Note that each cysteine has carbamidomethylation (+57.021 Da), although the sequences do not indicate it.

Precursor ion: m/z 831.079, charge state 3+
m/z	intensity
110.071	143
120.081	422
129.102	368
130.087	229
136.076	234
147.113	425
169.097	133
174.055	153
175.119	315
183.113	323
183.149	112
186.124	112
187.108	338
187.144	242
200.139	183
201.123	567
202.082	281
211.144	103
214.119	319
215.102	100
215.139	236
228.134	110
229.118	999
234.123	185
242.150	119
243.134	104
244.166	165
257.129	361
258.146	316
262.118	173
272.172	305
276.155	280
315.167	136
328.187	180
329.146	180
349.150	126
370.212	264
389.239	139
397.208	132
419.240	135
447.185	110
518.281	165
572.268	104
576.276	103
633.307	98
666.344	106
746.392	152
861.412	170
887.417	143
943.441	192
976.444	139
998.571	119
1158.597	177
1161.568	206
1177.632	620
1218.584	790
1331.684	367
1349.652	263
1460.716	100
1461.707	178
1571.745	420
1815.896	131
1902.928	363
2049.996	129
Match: IDVNFSNIQEIGGKDDLDEIEK
Certainty: 99%
Other possibilities: none
Modifications: none
Chemical formula: C107H171N27O41
Backbone bonds with an ion: 17 of 21
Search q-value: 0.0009
Peaks accounted for: 120.081 -> immonium F, 129.102 -> y1-H2O, 130.087 -> y1-NH3, 147.113 -> y1, 186.124 -> GK internal, 187.108 -> DV-CO internal, 200.139 -> NI-CO internal, 201.123 -> a2, 202.082 -> SN internal, 214.119 -> VN internal, 215.102 -> DV internal, 215.139 -> EI-CO internal, 228.134 -> NI internal, 229.118 -> b2, 234.123 -> NF-CO internal, 242.150 -> IQ internal, 243.134 -> EI internal, 258.146 -> y2-H2O, 262.118 -> NF internal, 276.155 -> y2, 315.167 -> SNI internal, 328.187 -> b3, 329.146 -> DVN internal, 349.150 -> NFS internal, 389.239 -> y3, 518.281 -> y4, 572.268 -> b5-NH3, 633.307 -> y5, 666.344 -> y12^2, 746.392 -> y6, 861.412 -> y7, 976.444 -> y8, 1161.568 -> y10, 1218.584 -> y11, 1460.716 -> y13, 1571.745 -> y14-NH3, 1815.896 -> y16, 1902.928 -> y17, 2049.996 -> y18

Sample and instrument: The study covers Spodoptera frugiperda and Trichoplusia ni. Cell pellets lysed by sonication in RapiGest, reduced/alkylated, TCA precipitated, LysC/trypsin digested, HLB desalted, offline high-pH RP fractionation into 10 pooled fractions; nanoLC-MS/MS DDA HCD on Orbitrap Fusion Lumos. Sample details: strain: Sf21; material: cells; extract: tryptic peptides, high pH reversed-phase prefractionated; method: MaxQuant Andromeda peak list, HCD FTMS. The digestion used trypsin. Processing: isotope clusters collapsed and converted to charge 1; other peaks left as measured.